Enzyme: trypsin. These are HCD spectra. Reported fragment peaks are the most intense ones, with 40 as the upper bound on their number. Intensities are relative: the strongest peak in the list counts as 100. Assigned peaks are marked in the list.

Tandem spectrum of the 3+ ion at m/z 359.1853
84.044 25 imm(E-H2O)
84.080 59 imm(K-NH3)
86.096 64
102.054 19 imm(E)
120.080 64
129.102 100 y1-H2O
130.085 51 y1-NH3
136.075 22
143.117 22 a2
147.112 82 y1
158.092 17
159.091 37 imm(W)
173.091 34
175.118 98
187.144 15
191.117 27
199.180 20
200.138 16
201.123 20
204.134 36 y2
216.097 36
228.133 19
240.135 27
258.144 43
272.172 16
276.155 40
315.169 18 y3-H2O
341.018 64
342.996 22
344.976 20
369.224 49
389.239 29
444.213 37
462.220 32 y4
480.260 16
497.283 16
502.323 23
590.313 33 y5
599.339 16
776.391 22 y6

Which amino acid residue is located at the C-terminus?
Lysine (K).

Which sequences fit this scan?
* VAEWKEEGK (0.99)

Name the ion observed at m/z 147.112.
The peak at m/z 147.112 is assigned to y1, which represents the last residue (K), charge 1+.

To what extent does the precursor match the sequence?
From the calculated m/z, 359.1855, an error of -0.5 ppm follows.

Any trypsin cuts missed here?
Missed after K5; count 1.

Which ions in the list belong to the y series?
y1, y2, y4, y5 and y6.